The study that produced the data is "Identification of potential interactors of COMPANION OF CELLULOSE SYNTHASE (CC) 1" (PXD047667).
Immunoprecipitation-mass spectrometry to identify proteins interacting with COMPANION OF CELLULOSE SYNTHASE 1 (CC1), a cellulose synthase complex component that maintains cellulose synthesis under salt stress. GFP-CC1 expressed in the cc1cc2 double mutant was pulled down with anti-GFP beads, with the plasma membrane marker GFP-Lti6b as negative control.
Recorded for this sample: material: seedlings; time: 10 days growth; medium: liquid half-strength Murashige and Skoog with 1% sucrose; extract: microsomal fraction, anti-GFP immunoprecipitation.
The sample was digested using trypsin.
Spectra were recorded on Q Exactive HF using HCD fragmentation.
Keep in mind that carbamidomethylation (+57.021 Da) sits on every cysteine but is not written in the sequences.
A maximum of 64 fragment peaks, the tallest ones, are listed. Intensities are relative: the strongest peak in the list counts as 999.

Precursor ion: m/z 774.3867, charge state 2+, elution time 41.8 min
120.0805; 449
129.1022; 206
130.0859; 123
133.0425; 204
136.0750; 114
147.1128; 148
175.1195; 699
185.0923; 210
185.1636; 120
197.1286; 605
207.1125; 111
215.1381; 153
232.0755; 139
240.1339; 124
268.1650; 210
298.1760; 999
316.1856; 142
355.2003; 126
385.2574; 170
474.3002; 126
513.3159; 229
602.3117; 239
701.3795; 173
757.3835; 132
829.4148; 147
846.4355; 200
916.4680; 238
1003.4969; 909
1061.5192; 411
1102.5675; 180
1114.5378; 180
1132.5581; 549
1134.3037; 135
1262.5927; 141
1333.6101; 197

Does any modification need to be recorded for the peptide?
None.

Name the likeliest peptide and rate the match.
LTACVSSQVGCPLR - 0.99

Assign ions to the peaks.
[(175.1195, "y1"), (385.2574, "y3"), (602.3117, "y5"), (701.3795, "y6"), (916.4680, "y8"), (1102.5675, "y10"), (1262.5927, "y11"), (1333.6101, "y12"), (215.1381, "b2"), (1003.4969, "b10"), (197.1286, "b2-H2O"), (268.1650, "b3-H2O"), (232.0755, "AC internal"), (133.0425, "imm(C(cam))")]

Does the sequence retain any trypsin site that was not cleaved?
Count: 0.

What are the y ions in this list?
y1, y3, y5, y6, y8, y10, y11 and y12.

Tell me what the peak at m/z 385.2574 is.
The signal at m/z 385.2574 corresponds to y3, namely the last 3 residues (PLR), charge 1+.